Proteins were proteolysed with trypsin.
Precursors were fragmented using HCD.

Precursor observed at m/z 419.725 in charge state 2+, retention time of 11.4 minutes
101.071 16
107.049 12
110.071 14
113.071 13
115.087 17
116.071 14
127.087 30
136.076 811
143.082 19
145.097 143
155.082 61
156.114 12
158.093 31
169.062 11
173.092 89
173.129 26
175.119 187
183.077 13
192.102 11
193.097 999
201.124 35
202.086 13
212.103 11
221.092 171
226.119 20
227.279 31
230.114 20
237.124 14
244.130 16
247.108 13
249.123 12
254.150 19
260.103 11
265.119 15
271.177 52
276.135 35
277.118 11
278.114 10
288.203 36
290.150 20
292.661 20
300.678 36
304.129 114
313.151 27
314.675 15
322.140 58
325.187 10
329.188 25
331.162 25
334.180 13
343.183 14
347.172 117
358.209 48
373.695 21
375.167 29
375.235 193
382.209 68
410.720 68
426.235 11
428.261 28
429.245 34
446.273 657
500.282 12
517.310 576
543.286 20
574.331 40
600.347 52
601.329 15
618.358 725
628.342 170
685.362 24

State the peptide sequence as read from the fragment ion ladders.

The precursor appears at m/z 419.725 with charge 2+; its neutral mass is 837.435 Da.

We read the y series from the C-terminus, starting from water plus a proton (19.018):
y1 175.119: +156.101 = R
y2 288.203: +113.084 = L/I
y3 375.235: +87.032 = S
y4 446.273: +71.038 = A
y5 517.310: +71.037 = A
y6 618.358: +101.048 = T
Delta mass, final y ion to intact peptide (MH+): 220.08 = possibly G + Y

b series, N-terminal residue first, counted from a proton (1.007):
b2 221.092: +220.085 = possibly G + Y
b3 322.140: +101.048 = T

What the steps support is {220.085}TAASLR; they leave the rest open. Read L as L or I.

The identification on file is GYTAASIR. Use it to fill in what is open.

220.085: GY, 220.085 by calculation
Its calculated mass is 837.434 Da, and the precursor gives 837.435.

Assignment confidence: 99%
Ions assigned: internal AA-CO = 115.087 | Imm-Y = 136.076 | internal AA = 143.082 | internal TA-CO = 145.097 | internal TA-H2O = 155.082 | y1-NH3 = 158.093 | internal TA = 173.092 | internal SI-CO = 173.129 | y1 = 175.119 | a2 = 193.097 | internal SI = 201.124 | internal AAS-H2O = 212.103 | b2 = 221.092 | internal TAA-H2O = 226.119 | internal AAS = 230.114 | internal YT-CO = 237.124 | internal TAA = 244.130 | internal YT-H2O = 247.108 | internal YT = 265.119 | y2-NH3 = 271.177 | y2 = 288.203 | y6-H2O 2+ = 300.678 | b3-H2O = 304.129 | b3 = 322.140 | internal TAAS = 331.162 | y3-NH3 = 358.209 | b4-H2O = 375.167 | y3 = 375.235 | y7-H2O 2+ = 382.209 | prec-H2O 2+ = 410.720 | y4-H2O = 428.261 | y4-NH3 = 429.245 | y4 = 446.273 | y5-NH3 = 500.282 | y5 = 517.310 | y6-H2O = 600.347 | y6-NH3 = 601.329 | y6 = 618.358